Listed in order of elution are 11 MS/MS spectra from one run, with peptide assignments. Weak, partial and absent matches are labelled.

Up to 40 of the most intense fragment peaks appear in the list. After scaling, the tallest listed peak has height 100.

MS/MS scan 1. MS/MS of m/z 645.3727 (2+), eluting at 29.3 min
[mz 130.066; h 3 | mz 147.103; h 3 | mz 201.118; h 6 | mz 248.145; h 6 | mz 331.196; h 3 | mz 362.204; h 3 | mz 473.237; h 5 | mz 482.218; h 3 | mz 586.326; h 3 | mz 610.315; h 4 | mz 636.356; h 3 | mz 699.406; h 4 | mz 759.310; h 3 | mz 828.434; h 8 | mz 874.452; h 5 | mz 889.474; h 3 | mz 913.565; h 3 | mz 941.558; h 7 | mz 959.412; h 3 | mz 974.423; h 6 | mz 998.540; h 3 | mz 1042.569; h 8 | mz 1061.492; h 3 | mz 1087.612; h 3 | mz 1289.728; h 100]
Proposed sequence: RSTQLLELTTK
Conf.: strong
Not ruled out: n/a
Mods: none
Molecular formula: C55H100N16O19
Mass error: -3.3 ppm
Matched intensity: 12%
Residues the ladder does not order: R1-L5, E7-L8, T10-K11
Assigned peaks: 586.326 (b5+) | 699.406 (b6+) | 941.558 (b8+) | 1042.569 (b9+) | 331.196 (y3-H2O+)

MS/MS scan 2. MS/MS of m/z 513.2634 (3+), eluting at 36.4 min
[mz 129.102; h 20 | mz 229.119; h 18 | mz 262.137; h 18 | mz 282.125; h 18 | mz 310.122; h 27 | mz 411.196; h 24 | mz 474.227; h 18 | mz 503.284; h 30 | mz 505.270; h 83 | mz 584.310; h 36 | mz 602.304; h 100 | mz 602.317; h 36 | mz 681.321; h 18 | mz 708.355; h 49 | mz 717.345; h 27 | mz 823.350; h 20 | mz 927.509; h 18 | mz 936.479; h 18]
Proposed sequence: LGDHVWLDPPSSSK
Conf.: strong
Not ruled out: n/a
Mods: none
Molecular formula: C69H104N18O22
Mass error: +7.2 ppm
Matched intensity: 44%
Protein match: Unconventional myosin-VIIb (Myo7b, Q99MZ6)
Taxon: Mus musculus
Residues the ladder does not order: L1-W6, P10-K14
Assigned peaks: 505.270 (y5+) | 602.317 (y6+) | 717.345 (y7+) | 708.355 (b6+) | 129.102 (y1-H2O+) | 584.310 (y6-H2O+)

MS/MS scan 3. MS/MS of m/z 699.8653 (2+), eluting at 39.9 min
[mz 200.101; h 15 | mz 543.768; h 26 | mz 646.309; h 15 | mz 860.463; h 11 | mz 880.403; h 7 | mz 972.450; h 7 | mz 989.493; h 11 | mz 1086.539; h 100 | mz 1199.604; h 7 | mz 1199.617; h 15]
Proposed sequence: AQLPETIQDVER
Conf.: strong
Not ruled out: n/a
Mods: none
Molecular formula: C59H99N17O22
Mass error: +0.7 ppm
Matched intensity: 93%
Protein match: Solute carrier family 22 member 7 (Slc22a7, Q91WU2)
Taxon: Mus musculus
Residues the ladder does not order: A1-Q2, T6-I7, Q8-R12
Assigned peaks: 646.309 (y5+) | 860.463 (y7+) | 989.493 (y8+) | 1086.539 (y9+) | 543.768 (y9++) | 1199.617 (y10+) | 200.101 (b2+) | 972.450 (y8-NH3+)

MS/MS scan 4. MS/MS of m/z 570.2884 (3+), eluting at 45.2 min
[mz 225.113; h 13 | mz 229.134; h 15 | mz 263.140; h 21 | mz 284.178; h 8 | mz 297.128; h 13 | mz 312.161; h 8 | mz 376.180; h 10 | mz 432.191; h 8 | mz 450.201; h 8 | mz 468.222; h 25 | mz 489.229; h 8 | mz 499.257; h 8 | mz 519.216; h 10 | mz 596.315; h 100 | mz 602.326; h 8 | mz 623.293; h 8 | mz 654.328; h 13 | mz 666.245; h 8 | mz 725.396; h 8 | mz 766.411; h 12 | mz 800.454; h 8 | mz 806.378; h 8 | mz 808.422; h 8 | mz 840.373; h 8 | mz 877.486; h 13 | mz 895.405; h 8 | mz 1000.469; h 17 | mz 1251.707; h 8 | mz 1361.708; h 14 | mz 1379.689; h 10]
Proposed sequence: DTLQDLEQGLPAGSHK
Conf.: strong
Not ruled out: n/a
Mods: none
Molecular formula: C72H117N21O27
Mass error: +0.3 ppm
Matched intensity: 37%
Protein match: Solute carrier family 22 member 13 (Slc22a13, Q6A4L0)
Taxon: Mus musculus
Residues the ladder does not order: D1-L3, Q4-Q8, A12-K16
Assigned peaks: 499.257 (y5+) | 596.315 (y6+) | 766.411 (y8+) | 1379.689 (y13+) | 1000.469 (b9+) | 312.161 (b3-H2O+)

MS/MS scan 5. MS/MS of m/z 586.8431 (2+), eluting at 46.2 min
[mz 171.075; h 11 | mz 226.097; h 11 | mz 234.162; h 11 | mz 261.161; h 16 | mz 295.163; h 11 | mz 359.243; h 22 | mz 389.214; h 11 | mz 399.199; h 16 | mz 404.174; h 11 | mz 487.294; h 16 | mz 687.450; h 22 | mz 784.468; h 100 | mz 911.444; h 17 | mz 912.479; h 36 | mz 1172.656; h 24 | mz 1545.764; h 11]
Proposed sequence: LFQPSIQLAR
Conf.: moderate
Not ruled out: n/a
Assigned peaks: 359.243 (y3+) | 487.294 (y4+) | 784.468 (y7+) | 261.161 (b2+) | 389.214 (b3+)

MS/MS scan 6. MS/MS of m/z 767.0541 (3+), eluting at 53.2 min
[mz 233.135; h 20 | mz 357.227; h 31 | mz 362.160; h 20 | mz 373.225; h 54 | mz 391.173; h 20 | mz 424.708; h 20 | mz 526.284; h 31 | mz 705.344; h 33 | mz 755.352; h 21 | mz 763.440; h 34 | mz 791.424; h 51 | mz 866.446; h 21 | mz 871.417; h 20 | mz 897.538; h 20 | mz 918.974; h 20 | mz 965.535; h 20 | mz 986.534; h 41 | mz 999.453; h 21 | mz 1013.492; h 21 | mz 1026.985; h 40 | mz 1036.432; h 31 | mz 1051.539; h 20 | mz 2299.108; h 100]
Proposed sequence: RWPHTIPYVLEDSLEMNAK
Conf.: weak
Not ruled out: n/a
Assigned peaks: 791.424 (b6+) | 1051.539 (b8+) | 526.284 (b8++) | 918.974 (b15++) | 763.440 (a6+)

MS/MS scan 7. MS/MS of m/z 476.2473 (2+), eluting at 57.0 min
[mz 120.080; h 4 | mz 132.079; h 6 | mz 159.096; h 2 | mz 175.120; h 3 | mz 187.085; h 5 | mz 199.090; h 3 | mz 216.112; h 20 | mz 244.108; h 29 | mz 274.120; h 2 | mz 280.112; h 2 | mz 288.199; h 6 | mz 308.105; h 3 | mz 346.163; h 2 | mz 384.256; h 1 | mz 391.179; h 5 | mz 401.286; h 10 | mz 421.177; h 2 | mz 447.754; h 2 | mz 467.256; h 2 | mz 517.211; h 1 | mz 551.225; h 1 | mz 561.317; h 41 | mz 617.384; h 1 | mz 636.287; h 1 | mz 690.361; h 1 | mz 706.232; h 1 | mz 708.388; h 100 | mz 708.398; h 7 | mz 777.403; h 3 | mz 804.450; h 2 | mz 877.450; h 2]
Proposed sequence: GWFC[+57.0215]LLR
Conf.: very strong
Not ruled out: n/a
Mods: carbamidomethylation on C4
Molecular formula: C45H66N12O9S
Mass error: +0.4 ppm
Matched intensity: 84%
Protein match: Amino acid transporter heavy chain SLC3A1 (Slc3a1, Q91WV7)
Taxon: Mus musculus
Residues the ladder does not order: G1-W2
Assigned peaks: 175.120 (y1+) | 288.199 (y2+) | 401.286 (y3+) | 561.317 (y4+) | 708.388 (y5+) | 244.108 (b2+) | 391.179 (b3+) | 384.256 (y3-NH3+) | 877.450 (y6-NH3+) | 216.112 (a2+) | 274.120 (internal C[+57.0215]L) | 280.112 (internal FC[+57.0215]-CO) | 308.105 (internal FC[+57.0215]) | 120.080 (imm(F))

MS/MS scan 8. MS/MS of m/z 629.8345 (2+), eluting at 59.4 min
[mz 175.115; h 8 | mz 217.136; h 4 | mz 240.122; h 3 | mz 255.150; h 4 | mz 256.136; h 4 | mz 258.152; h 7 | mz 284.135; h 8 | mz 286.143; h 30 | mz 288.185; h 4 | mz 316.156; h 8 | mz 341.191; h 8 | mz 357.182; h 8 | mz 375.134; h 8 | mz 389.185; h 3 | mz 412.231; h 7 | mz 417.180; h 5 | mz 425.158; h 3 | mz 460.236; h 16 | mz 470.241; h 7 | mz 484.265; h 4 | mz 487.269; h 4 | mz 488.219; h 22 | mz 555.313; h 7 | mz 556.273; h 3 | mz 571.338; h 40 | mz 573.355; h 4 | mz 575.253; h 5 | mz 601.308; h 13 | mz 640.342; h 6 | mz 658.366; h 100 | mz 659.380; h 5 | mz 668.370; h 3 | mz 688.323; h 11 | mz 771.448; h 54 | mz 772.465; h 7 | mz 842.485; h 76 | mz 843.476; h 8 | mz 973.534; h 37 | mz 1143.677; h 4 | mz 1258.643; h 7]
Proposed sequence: GDIMAISPWIR
Conf.: very strong
Not ruled out: n/a
Mods: none
Molecular formula: C57H91N15O15S
Mass error: +0.4 ppm
Matched intensity: 70%
Protein match: Solute carrier family 23 member 1 (Slc23a1, Q9Z2J0)
Taxon: Mus musculus
Residues the ladder does not order: G1-I3, P8-R11
Assigned peaks: 571.338 (y4+) | 658.366 (y5+) | 771.448 (y6+) | 842.485 (y7+) | 973.534 (y8+) | 487.269 (y8++) | 286.143 (b3+) | 417.180 (b4+) | 488.219 (b5+) | 601.308 (b6+) | 688.323 (b7+) | 389.185 (a4+)

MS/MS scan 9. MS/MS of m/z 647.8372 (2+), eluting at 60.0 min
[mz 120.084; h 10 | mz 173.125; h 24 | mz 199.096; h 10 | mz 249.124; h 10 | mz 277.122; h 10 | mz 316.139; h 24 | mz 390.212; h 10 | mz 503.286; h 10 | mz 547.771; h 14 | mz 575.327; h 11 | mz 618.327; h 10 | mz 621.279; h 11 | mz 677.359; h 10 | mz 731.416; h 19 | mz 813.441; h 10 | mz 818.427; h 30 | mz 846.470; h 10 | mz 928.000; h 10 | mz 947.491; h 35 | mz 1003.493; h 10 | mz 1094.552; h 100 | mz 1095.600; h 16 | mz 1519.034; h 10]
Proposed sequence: TVFESLDLGWK
Conf.: very strong
Not ruled out: n/a
Mods: none
Molecular formula: C61H91N13O18
Mass error: -0.5 ppm
Matched intensity: 61%
Protein match: V-type proton ATPase subunit B, kidney isoform (Atp6v1b1, Q91YH6)
Taxon: Mus musculus
Residues the ladder does not order: T1-V2, D7-L8, G9-K11
Assigned peaks: 390.212 (y3+) | 618.327 (y5+) | 731.416 (y6+) | 818.427 (y7+) | 947.491 (y8+) | 1094.552 (y9+) | 547.771 (y9++) | 677.359 (b6+) | 173.125 (a2+)

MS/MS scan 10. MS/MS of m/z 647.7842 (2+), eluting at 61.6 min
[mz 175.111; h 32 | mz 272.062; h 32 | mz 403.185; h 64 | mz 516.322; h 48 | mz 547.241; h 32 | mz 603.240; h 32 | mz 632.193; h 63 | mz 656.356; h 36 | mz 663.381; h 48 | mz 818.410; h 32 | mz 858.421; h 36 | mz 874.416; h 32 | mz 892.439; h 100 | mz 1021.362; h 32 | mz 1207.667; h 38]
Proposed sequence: [-17.0265]-QC[+57.0215]MNDFLEVR
Conf.: strong
Not ruled out: n/a
Mods: cyclisation to pyroglutamate on the N-terminus and carbamidomethylation on C2
Molecular formula: C54H83N15O18S2
Mass error: +4.4 ppm
Matched intensity: 35%
Protein match: Cubilin (Cubn, Q9JLB4)
Taxon: Mus musculus
Residues the ladder does not order: Q1-M3, N4-D5, L7-E8, V9-R10
Assigned peaks: 516.322 (y4+) | 663.381 (y5+) | 892.439 (y7+) | 1021.362 (b8+)

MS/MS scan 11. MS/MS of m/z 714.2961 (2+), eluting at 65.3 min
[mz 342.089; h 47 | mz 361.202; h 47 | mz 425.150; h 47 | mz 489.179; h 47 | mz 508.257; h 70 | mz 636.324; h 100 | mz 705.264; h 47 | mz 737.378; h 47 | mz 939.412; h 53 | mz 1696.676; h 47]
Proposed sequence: [-17.0265]-QDDFSDTGAFWR
Conf.: strong
Not ruled out: n/a
Mods: cyclisation to pyroglutamate on the N-terminus
Molecular formula: C64H82N16O22
Mass error: -0.9 ppm
Matched intensity: 56%
Protein match: Angiotensin-converting enzyme (Ace, P09470)
Taxon: Mus musculus
Residues the ladder does not order: Q1-D3, F4-D6, G8-A9, W11-R12
Assigned peaks: 361.202 (y2+) | 508.257 (y3+) | 636.324 (y5+) | 737.378 (y6+) | 342.089 (b3+)

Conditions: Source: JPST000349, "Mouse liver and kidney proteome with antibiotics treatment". Source organism: Mus musculus. Sample details: material: kidney. The digest was prepared with trypsin. Data were collected on TripleTOF 5600.